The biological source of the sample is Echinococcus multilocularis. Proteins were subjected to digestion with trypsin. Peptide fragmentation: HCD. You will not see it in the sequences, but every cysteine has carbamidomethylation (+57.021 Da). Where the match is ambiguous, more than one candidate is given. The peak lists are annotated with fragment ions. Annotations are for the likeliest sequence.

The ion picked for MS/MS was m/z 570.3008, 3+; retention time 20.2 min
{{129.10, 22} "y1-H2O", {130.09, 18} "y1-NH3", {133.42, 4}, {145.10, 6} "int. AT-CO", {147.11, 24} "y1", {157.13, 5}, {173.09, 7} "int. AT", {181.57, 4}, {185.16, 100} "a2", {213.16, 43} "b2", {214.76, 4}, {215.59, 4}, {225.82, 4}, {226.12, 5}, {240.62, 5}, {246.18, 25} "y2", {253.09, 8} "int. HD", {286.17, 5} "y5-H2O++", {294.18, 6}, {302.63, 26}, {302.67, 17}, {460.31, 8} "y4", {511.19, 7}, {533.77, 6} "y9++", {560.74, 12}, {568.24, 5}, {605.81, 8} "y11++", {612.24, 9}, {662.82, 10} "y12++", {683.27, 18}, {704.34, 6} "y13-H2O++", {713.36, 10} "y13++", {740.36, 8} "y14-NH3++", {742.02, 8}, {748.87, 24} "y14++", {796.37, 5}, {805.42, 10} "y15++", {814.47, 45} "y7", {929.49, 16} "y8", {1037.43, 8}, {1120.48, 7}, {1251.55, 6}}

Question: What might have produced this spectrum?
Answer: VLATNSGHDPQETIVK
P(correct): 0.99

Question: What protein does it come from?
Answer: T complex protein 1 subunit zeta (EmuJ_000140900, A0A077RCZ4), residues 459 to 474.

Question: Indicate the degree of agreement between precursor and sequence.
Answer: Computed m/z 570.3003, giving +0.8 ppm error.

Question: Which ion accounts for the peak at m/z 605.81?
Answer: You are looking at y11++ at m/z 605.81, which corresponds to the last 11 residues (SGHDPQETIVK), charge 2+.

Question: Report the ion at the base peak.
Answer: The ion at m/z 185.16 is a2, corresponding to the first 2 residues (VL), charge 1+, minus CO.